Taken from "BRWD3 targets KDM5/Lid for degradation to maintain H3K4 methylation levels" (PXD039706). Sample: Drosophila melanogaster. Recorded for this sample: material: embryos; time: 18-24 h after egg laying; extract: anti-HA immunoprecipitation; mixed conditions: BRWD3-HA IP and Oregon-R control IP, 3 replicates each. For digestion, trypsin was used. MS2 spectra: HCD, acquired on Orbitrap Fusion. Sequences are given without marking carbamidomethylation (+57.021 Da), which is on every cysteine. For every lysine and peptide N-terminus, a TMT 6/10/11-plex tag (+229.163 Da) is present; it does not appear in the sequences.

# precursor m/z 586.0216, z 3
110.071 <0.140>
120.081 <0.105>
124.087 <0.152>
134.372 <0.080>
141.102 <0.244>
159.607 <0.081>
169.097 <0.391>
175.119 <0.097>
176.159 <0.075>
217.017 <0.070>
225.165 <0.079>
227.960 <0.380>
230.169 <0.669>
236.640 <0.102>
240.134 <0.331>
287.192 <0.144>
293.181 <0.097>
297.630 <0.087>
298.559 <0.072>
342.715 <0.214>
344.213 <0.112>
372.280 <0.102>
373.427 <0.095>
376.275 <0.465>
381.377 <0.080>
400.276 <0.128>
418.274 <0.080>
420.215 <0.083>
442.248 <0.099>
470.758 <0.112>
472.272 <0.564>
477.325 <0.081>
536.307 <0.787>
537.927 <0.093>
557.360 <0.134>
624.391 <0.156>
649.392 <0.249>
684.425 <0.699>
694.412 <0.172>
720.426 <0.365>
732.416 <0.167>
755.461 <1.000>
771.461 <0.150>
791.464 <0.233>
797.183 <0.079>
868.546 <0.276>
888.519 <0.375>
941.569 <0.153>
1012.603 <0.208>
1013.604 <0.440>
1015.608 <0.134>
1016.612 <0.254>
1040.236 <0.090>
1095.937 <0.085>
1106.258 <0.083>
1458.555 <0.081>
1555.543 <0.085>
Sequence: NQLVALPAALCK
Estimated probability: 0.99
Competing matches: none close
PTMs: only the fixed ones
Calculated mass: 1755.0483 Da
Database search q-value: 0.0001
From protein: Protein flightless-1 (fliI, Q24020)
Organism: Drosophila melanogaster
Assignments: internal-PA-CO = 141.102 | internal-PA = 169.097 | tag ion = 230.169 | internal-PAA = 240.134 | b1+ = 344.213 | y1+ = 376.275 | b2+ = 472.272 | y2+ = 536.307 | a3+ = 557.360 | y3+ = 649.392 | b4+ = 684.425 | y4+ = 720.426 | b5+ = 755.461 | y5+ = 791.464 | b6+ = 868.546 | y6+ = 888.519